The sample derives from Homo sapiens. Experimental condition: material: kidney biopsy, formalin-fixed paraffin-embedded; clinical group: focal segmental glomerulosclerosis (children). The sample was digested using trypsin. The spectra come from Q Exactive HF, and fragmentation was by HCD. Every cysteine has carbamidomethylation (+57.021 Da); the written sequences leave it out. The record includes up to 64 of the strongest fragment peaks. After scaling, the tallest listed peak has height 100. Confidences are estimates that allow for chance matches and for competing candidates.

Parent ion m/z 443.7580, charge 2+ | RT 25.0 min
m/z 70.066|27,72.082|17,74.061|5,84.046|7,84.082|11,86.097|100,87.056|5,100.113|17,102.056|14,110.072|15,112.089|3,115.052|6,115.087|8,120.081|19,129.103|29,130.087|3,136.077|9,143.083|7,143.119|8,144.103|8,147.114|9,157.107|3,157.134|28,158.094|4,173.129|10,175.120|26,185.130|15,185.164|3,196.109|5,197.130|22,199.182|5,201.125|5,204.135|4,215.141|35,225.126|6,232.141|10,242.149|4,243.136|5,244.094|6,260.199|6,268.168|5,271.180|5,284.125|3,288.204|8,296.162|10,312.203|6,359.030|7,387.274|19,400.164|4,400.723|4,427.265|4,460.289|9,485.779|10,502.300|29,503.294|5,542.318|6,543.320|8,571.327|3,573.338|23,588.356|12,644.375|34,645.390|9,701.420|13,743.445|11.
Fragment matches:
- 175.120: y1 +R
- 288.204: y2 +L
- 387.274: y3 +V
- 502.300: y4 +D
- 573.338: y5 +A
- 644.375: y6 +A
- 243.136: b2 +EL
- 157.107: y1-H2O
- 158.094: y1-NH3
- 271.180: y2-NH3
- 225.126: b2-H2O
- 296.162: b3-H2O
- 102.056: a1
- 215.141: a2
- 115.087: int. AA-CO
- 143.083: int. AA
- 157.134: int. LA-CO
- 185.130: int. LA
- 72.082: Imm-V
- 84.046: Imm-E-H2O
- 86.097: Imm-L/I
Rank 1: ELAADVLR 99%
Precursor error: +10.7 ppm
Share of listed intensity explained: 52%
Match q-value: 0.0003
Protein: Aromatic-L-amino-acid decarboxylase (DDC, P20711)
Order not fixed by the main ion series: E1-L2